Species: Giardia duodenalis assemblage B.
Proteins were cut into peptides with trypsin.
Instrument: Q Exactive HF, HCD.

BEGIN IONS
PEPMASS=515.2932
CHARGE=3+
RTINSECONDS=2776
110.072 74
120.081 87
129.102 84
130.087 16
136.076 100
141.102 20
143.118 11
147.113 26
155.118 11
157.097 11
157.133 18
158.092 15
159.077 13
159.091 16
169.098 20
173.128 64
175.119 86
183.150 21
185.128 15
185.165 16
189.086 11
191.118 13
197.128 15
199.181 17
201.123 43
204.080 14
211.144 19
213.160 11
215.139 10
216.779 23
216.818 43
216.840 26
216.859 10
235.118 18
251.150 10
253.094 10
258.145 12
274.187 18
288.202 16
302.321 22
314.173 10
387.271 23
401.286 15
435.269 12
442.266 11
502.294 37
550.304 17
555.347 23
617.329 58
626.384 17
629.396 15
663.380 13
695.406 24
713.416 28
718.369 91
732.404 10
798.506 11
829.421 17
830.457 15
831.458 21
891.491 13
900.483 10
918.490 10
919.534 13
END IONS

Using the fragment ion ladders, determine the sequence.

A neutral mass of 1542.858 Da follows from the precursor at m/z 515.2932 with charge 3+.

Take water plus a proton (19.018) as the start and read the y series from the C-terminus:
y1 175.119: +156.101 = R
y2 274.187: +99.068 = V
y3 387.271: +113.084 = L/I
y4 502.294: +115.023 = D
y5 617.329: +115.035 = D
y6 718.369: +101.040 = T
y7 831.458: +113.089 = L/I
y8 918.490: +87.032 = S
What is left from the last y ion to MH+: 625.38 = an unread stretch

b series, N-terminal residue first, counted from a proton (1.007):
b2 258.145: +257.138 = a mass that would fit E + K, or R + T
b4 442.266: +184.121 = a mass that would fit A + L/I
b5 555.347: +113.081 = L/I
b6 626.384: +71.037 = A
b7 713.416: +87.032 = S

Reading, N- to C-terminus: (257.138 Da)(184.121 Da)LASLTDDLVR (unresolved stretches are given as masses). Mass does not tell L from I, so L stands for either.

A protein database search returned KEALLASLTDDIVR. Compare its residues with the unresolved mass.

- KE: calculated 257.138, observed 257.138
- AL: calculated 184.121, observed 184.121
Total: 1542.862 Da calculated, 1542.858 Da from the precursor.

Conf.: very strong, 99%
Fragment annotation: 175.119 is y1, 274.187 is y2, 387.271 is y3, 502.294 is y4, 617.329 is y5, 718.369 is y6, 831.458 is y7, 918.490 is y8, 258.145 is b2, 442.266 is b4, 555.347 is b5, 626.384 is b6, 713.416 is b7, 158.092 is y1-NH3, 900.483 is y8-H2O, 695.406 is b7-H2O, 314.173 is int EAL